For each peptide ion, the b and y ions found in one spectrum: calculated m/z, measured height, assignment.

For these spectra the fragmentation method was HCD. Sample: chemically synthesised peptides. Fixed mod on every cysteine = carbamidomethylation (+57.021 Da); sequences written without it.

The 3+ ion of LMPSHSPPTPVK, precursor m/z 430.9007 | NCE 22
147.1128 2% (y1) | 245.1318 11% (b2) | 246.1812 1% (y2) | 283.6414 1% (b5²⁺) | 319.6972 2% (y6²⁺) | 327.1574 1% (b6²⁺) | 343.2340 3% (y3) | 363.2133 1% (y7²⁺)
431.7427 11% (y8²⁺) | 444.2816 1% (y4) | 474.7340 1% (b9²⁺) | 475.2587 4% (y9²⁺) | 523.7851 100% (y10²⁺) | 541.3344 2% (y5) | 589.3054 7% (y11²⁺) | 638.3872 10% (y6)
653.3076 1% (b6) | 725.4192 5% (y7) | 862.4781 1% (y8) | 949.5101 1% (y9)

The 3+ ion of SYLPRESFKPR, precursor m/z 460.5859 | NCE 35
175.1190 6% (y1) | 251.1026 18% (b2) | 272.1717 5% (y2) | 317.6872 1% (y5²⁺) | 364.1867 1% (b3) | 400.2667 2% (y3) | 460.2591 8% (y7²⁺) | 508.7854 100% (y8²⁺)
547.3351 1% (y4) | 565.3275 92% (y9²⁺) | 634.3671 2% (y5) | 646.8591 16% (y10²⁺) | 746.3832 1% (b6) | 763.4097 3% (y6)

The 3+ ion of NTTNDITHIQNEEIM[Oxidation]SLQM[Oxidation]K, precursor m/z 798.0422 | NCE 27
147.1128 5% (y1) | 216.0979 59% (b2) | 294.1482 10% (y2) | 385.1828 7% (y6²⁺) | 422.2068 17% (y3) | 441.7248 4% (y7²⁺) | 535.2908 9% (y4) | 546.2155 4% (b5)
622.3229 31% (y5) | 691.3207 5% (b12²⁺) | 691.8182 5% (y11²⁺) | 748.3602 5% (y12²⁺) | 760.3472 5% (b7) | 769.3583 32% (y6) | 816.8896 10% (y13²⁺) | 867.4135 19% (y14²⁺)
882.4423 17% (y7) | 923.9555 15% (y15²⁺) | 981.4690 20% (y16²⁺) | 1011.4849 19% (y8) | 1038.4905 59% (y17²⁺) | 1089.0143 100% (y18²⁺) | 1138.5487 6% (b10) | 1139.5381 8% (y19²⁺)
1252.5917 5% (b11) | 1254.5704 16% (y10) | 1382.6290 11% (y11)

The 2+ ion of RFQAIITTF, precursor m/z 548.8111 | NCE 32
166.0863 55% (y1) | 252.1399 3% (b4²⁺) | 267.1339 50% (y2) | 308.6819 7% (b5²⁺) | 368.1816 5% (y3) | 415.7478 5% (b7²⁺) | 432.2354 6% (b3) | 503.2725 38% (b4)
616.3566 100% (b5) | 729.4406 79% (b6) | 830.4883 46% (b7) | 931.5359 17% (b8)

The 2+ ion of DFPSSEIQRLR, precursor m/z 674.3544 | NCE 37
175.1190 25% (y1) | 263.1026 5% (b2) | 288.2030 6% (y2) | 343.2270 7% (y5²⁺) | 360.1554 2% (b3) | 407.7483 2% (y6²⁺) | 444.3041 1% (y3) | 451.2643 4% (y7²⁺)
494.7803 4% (y8²⁺) | 543.3067 76% (y9²⁺) | 572.3627 2% (y4) | 616.8409 100% (y10²⁺) | 685.4468 4% (y5) | 814.4894 2% (y6) | 901.5214 3% (y7) | 988.5534 8% (y8)
1060.5059 4% (b9) | 1085.6062 9% (y9) | 1173.5898 1% (b10)

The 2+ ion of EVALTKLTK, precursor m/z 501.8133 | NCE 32
147.1128 30% (y1) | 229.1183 40% (b2) | 248.1605 22% (y2) | 295.6972 2% (y5²⁺) | 300.1554 18% (b3) | 352.2393 17% (y6²⁺) | 361.2445 19% (y3) | 387.7578 42% (y7²⁺)
413.2395 2% (b4) | 437.2920 10% (y8²⁺) | 489.3395 20% (y4) | 514.2871 2% (b5) | 590.3872 81% (y5) | 642.3821 2% (b6) | 703.4713 41% (y6) | 755.4662 2% (b7)
774.5084 100% (y7) | 856.5139 3% (b8) | 873.5768 2% (y8)

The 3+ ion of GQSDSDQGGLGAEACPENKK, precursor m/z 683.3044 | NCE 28
147.1128 4% (y1) | 186.0873 36% (b2) | 273.1194 21% (b3) | 275.2078 3% (y2) | 308.1767 4% (y5²⁺) | 388.1463 11% (b4) | 388.1920 3% (y6²⁺) | 389.2507 5% (y3)
423.7105 6% (y7²⁺) | 475.1783 4% (b5) | 488.2318 5% (y8²⁺) | 518.2933 1% (y4) | 523.7504 4% (y9²⁺) | 552.2611 17% (y10²⁺) | 590.2053 3% (b6) | 608.8032 5% (y11²⁺)
615.3461 32% (y5) | 637.3139 9% (y12²⁺) | 665.8246 53% (y13²⁺) | 718.2639 2% (b7) | 729.8539 25% (y14²⁺) | 775.3767 13% (y6) | 787.3674 36% (y15²⁺) | 830.8834 50% (y16²⁺)
832.3068 2% (b9) | 846.4138 16% (y7) | 888.3969 100% (y17²⁺) | 931.9129 61% (y18²⁺) | 945.3908 2% (b10) | 975.4564 10% (y8) | 1002.4123 1% (b11) | 1046.4935 4% (y9)
1073.4495 1% (b12) | 1103.5150 17% (y10) | 1216.5990 2% (y11) | 1273.6205 2% (y12) | 1330.6420 4% (y13)

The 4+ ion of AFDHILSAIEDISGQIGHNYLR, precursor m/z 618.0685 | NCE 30
175.1190 7% (y1) | 380.1985 5% (y6²⁺) | 471.1987 9% (b4) | 529.2805 35% (y9²⁺) | 565.3093 8% (y4) | 572.7965 100% (y10²⁺) | 584.2827 13% (b5) | 606.7984 5% (b11²⁺)
629.3304 19% (y17³⁺) | 629.3386 19% (y11²⁺) | 686.8521 64% (y12²⁺) | 697.3668 13% (b6) | 751.3734 74% (y13²⁺) | 759.3896 27% (y6) | 784.3988 11% (b7) | 855.4359 54% (b8)
872.4737 11% (y7) | 968.5200 16% (b9) | 1057.5537 5% (y9) | 1212.5895 19% (b11)

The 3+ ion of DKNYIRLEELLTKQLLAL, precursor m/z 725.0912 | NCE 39
132.1019 100% (y1) | 203.1390 73% (y2) | 244.1292 57% (b2) | 316.2231 6% (y3) | 343.2340 14% (y6²⁺) | 358.1721 23% (b3) | 395.7140 10% (b6²⁺) | 516.7773 8% (b8²⁺)
521.2354 11% (b4) | 581.2986 32% (b9²⁺) | 637.8406 39% (b10²⁺) | 694.3826 24% (b11²⁺) | 744.9065 14% (b12²⁺) | 790.4206 13% (b6) | 808.9540 14% (b13²⁺) | 872.9832 21% (b14²⁺)
1032.5472 24% (b8) | 1161.5898 39% (b9) | 1274.6740 23% (b10)

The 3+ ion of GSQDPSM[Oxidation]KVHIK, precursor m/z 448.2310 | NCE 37
145.0608 58% (b2) | 147.1128 78% (y1) | 248.6657 1% (y4²⁺) | 260.1969 55% (y2) | 273.1194 2% (b3) | 312.7132 2% (y5²⁺) | 386.2309 7% (y6²⁺) | 388.1463 4% (b4)
397.2558 60% (y3) | 429.7469 20% (y7²⁺) | 473.7186 1% (b9²⁺) | 478.2733 100% (y8²⁺) | 496.3242 36% (y4) | 535.7868 10% (y9²⁺) | 624.4191 28% (y5) | 771.4545 11% (y6)
858.4866 20% (y7) | 955.5394 8% (y8)

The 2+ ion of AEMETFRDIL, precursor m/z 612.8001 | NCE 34
132.1019 13% (y1) | 201.0870 84% (b2) | 245.1860 2% (y2) | 332.1275 7% (b3) | 461.1701 2% (b4) | 516.3140 13% (y4) | 562.2177 1% (b5) | 663.3824 33% (y5)
764.4301 98% (y6) | 893.4727 82% (y7) | 980.4142 44% (b8) | 1024.5132 100% (y8) | 1093.4983 4% (b9) | 1153.5558 4% (y9)

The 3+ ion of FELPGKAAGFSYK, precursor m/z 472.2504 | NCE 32
147.1128 8% (y1) | 272.6419 1% (y4²⁺) | 277.1183 52% (b2) | 310.1761 7% (y2) | 372.1898 1% (y7²⁺) | 390.2024 2% (b3) | 397.2082 6% (y3) | 436.2372 8% (y8²⁺)
464.7480 9% (y9²⁺) | 487.2551 1% (b4) | 513.2744 100% (y10²⁺) | 544.2766 3% (y4) | 569.8164 17% (y11²⁺) | 601.2980 12% (y5) | 634.3377 2% (y12²⁺) | 672.3351 16% (y6)
743.3723 28% (y7) | 871.4672 5% (y8) | 928.4887 17% (y9) | 1025.5415 9% (y10)